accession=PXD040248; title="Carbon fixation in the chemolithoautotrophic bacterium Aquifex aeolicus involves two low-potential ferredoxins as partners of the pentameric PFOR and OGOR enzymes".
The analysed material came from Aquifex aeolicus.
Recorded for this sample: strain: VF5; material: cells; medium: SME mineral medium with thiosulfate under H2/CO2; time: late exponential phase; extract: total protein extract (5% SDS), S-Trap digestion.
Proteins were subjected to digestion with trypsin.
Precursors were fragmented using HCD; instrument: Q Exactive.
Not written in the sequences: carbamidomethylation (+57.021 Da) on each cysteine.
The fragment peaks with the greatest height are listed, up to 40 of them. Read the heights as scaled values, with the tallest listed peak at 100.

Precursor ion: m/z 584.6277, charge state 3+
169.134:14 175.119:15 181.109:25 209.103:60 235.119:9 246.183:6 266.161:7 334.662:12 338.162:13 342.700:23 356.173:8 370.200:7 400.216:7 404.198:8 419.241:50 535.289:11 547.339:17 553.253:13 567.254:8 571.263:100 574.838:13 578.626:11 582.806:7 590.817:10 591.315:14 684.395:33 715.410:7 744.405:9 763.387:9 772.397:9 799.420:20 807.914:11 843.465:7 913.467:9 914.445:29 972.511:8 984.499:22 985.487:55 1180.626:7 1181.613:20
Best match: HAFTNPVAN[Deamidated]DHKPFR - 95%
Chemical formula: C79H114N24O22
Cleavages seen: 12 of 14
Taxon: Aquifex aeolicus
Precursor neutral mass: 1750.861 Da
Order not shown by the fragments: T4-N5, P13-F14
Fragment matches: 175.119: y1, 181.109: a2, 209.103: b2, 266.161: internal HK, 334.662: b6++, 338.162: b3-H2O, 342.700: y5++, 356.173: b3, 400.216: y6++, 419.241: y3, 547.339: y4, 553.253: b5-H2O, 571.263: b5, 578.626: parent-H2O+++, 591.315: y10++, 684.395: y5, 763.387: y13-H2O++, 772.397: y13++, 799.420: y6, 807.914: y14++, 914.445: y7, 985.487: y8, 1181.613: y10